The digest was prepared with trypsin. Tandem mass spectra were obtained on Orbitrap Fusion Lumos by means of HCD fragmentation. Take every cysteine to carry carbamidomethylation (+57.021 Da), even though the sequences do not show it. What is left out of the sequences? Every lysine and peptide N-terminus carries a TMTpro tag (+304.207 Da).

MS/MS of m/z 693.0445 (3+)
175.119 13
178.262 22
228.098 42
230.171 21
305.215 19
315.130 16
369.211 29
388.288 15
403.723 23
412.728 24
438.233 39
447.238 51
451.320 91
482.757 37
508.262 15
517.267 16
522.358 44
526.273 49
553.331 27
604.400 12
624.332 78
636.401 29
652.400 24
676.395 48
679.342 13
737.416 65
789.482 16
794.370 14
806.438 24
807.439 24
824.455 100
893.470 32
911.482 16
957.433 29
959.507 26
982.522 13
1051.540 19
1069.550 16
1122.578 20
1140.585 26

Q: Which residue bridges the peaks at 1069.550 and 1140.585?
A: Taking the difference yields 71.035, in agreement with alanine (A), residue mass 71.037.

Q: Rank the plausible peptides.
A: FGDLSSASAIMGNAK
Conf.: 0.99

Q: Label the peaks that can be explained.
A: 305.215 [intact tag]; 451.320 [y1]; 522.358 [y2]; 624.332 [b3]; 636.401 [y3]; 676.395 [y4-17]; 737.416 [b4]; 806.438 [b5-18]; 807.439 [y5-17]; 824.455 [b5]; 893.470 [b6-18]; 911.482 [b6]; 982.522 [b7]; 1051.540 [b8-18]; 1069.550 [b8]; 1122.578 [b9-18]; 1140.585 [b9]